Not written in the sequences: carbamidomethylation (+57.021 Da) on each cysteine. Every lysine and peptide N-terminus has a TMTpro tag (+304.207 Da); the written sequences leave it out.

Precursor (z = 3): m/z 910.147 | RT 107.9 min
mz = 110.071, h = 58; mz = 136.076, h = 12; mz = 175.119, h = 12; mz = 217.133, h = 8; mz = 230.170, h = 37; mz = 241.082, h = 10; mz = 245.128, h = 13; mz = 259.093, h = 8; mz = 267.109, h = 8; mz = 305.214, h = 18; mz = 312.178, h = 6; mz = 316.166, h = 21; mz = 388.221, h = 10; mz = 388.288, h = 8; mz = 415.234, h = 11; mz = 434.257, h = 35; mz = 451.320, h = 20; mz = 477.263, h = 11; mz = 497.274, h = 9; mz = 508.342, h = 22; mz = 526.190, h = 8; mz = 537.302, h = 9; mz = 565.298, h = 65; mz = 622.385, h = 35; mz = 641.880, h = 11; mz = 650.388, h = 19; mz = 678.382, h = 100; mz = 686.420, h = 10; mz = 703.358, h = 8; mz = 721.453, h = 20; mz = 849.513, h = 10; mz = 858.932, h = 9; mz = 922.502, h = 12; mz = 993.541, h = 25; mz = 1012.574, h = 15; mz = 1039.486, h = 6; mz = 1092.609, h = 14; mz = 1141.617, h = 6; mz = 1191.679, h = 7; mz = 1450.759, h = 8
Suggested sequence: EMIPFAVVGSDHEYQVNGK
Estimated confidence: secure
Alternatives: nothing close
Modified residues: only the fixed ones
Elemental formula: C110[13C]14H192N26[15N]4O36S
Backbone bonds with an ion: 15 of 18
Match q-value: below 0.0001
Source protein: Septin-9 (SEPTIN9, Q9UHD8)
Order taken from the database: P4-F5, G9-D11
Interpreted peaks: 678.382 = b3, 565.298 = b2, 110.071 = imm(H), 622.385 = y3, 434.257 = b1, 993.541 = b6, 508.342 = y2, 316.166 = int PFA, 451.320 = y1, 721.453 = y4, 650.388 = a3, 305.214 = intact tag, 1012.574 = y6, 1092.609 = b7, 245.128 = int PF, 136.076 = imm(Y), 922.502 = b5, 415.234 = int PFAV, 849.513 = y5, 858.932 = b13++, 537.302 = a2, 1450.759 = b11, 267.109 = int HE, 217.133 = int PF-CO, 1191.679 = b8, 1141.617 = y7

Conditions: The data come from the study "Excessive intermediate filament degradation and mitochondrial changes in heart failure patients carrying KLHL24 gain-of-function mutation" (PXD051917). The sample was sourced from Homo sapiens. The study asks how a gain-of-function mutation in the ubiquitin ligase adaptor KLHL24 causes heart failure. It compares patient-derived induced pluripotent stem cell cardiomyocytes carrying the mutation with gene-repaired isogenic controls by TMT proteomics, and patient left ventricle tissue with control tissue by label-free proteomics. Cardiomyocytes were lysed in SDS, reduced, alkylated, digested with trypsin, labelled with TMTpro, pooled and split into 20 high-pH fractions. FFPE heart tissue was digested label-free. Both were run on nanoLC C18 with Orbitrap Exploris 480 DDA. The enzyme used for digestion was trypsin. Spectra from Orbitrap Exploris 480, fragmentation method HCD.